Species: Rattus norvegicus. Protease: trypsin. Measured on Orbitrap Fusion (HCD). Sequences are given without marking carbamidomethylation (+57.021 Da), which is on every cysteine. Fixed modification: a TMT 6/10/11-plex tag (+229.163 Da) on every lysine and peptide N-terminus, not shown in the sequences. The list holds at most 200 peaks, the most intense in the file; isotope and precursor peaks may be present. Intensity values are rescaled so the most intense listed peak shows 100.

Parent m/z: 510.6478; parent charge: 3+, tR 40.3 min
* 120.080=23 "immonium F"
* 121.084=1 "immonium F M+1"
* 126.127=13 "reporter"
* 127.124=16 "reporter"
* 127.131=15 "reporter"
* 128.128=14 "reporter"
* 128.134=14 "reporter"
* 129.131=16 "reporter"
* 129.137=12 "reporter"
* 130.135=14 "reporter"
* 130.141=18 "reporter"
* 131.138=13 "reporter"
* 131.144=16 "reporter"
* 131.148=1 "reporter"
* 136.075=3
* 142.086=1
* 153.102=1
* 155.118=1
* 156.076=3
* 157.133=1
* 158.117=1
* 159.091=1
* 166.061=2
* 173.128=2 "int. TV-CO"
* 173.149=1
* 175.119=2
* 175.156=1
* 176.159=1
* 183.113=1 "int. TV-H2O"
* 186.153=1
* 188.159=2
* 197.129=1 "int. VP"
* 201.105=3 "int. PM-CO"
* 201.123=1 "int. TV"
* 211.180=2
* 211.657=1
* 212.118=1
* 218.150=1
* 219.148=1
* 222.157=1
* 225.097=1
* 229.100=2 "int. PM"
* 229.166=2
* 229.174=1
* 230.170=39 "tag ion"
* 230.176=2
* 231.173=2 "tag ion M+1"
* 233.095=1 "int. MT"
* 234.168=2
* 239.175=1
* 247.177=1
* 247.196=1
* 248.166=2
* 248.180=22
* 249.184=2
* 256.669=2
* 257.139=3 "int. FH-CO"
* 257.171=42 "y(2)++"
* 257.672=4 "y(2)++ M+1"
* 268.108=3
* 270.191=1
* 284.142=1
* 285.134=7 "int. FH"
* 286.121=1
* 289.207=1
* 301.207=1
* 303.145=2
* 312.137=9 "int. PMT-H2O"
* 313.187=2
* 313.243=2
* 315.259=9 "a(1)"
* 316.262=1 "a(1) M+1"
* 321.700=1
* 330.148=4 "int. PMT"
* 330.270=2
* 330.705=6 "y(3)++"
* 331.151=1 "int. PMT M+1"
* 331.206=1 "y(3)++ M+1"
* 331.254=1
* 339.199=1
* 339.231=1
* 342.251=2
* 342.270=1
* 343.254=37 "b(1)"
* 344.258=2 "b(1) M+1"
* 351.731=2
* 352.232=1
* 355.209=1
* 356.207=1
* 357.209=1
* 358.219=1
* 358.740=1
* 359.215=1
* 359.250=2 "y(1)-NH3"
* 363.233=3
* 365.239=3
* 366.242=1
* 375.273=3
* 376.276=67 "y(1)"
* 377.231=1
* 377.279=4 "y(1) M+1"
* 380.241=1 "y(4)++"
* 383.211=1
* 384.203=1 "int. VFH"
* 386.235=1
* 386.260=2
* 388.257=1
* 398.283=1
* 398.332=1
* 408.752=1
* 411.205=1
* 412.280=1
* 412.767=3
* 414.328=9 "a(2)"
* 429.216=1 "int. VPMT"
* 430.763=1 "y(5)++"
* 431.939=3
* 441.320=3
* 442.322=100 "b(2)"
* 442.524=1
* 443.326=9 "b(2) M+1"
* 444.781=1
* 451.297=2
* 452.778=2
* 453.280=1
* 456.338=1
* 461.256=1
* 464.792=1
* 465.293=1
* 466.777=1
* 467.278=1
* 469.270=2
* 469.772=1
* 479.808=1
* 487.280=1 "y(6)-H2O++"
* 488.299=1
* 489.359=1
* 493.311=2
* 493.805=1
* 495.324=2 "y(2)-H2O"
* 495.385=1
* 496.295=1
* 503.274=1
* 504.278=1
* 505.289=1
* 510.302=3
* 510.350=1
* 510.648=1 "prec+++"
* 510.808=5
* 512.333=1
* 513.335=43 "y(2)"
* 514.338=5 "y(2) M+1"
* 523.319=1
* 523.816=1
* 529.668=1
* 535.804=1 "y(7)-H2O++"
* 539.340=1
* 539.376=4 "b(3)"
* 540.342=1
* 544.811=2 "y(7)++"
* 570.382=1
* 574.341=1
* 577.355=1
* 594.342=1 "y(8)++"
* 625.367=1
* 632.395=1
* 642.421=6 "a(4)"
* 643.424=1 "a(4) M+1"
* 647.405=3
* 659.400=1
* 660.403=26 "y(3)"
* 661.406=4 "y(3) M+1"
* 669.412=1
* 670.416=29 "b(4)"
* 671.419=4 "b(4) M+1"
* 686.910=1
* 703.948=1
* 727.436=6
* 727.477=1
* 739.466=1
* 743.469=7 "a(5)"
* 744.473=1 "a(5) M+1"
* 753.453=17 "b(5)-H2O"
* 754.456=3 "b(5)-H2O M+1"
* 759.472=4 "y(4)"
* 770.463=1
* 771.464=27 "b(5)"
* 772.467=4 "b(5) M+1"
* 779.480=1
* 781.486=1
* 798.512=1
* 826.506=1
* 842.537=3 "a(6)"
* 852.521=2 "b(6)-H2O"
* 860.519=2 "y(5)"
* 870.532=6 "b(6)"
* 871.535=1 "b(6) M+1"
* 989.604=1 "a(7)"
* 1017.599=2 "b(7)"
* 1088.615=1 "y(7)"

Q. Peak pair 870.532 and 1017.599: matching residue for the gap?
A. A gap of 147.067 fits phenylalanine (F), residue mass 147.068.

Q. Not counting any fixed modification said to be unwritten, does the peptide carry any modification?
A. No modification to report.

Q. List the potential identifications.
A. LVPMTVFHK (confident)